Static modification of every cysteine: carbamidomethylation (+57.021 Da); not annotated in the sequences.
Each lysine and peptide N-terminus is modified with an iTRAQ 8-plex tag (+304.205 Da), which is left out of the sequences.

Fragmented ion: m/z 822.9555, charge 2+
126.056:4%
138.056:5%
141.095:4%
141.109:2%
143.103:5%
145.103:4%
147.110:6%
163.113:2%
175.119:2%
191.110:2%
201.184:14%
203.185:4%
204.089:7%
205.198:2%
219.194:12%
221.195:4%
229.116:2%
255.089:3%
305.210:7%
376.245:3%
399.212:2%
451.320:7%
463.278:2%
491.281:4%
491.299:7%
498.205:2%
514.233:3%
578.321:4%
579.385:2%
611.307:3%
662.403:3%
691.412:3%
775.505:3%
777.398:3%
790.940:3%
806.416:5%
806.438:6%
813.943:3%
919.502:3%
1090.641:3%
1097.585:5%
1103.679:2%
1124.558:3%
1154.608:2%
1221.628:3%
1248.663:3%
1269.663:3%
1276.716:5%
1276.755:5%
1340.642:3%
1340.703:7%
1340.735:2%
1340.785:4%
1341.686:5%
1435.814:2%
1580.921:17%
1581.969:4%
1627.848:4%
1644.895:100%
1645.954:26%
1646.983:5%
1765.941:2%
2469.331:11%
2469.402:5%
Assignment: WSLDLM[+15.9949]QK
ID confidence: probable, 90%
Modifications: oxidation on M6 | Formula: C60[13C]14H121N17[15N]2O20S | Monoisotopic mass: 1643.9166 Da | Precursor error: -12.3 ppm | Explained intensity: 9% | Residues the ladder does not order: none
Assigned peaks: 491.299 is b1 | 451.320 is y1 | 806.438 is b4 | 578.321 is b2 | 1090.641 is y7-CH4SO | 691.412 is b3 | 919.502 is b5 | 775.505 is y4-CH4SO | 579.385 is y2

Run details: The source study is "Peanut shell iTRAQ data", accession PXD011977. Organism(s): Arachis hypogaea. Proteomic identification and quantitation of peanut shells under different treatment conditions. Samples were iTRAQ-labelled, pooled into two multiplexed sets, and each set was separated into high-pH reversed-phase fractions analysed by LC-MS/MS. Proteins were digested with trypsin. Acquisition was done on TripleTOF 5600.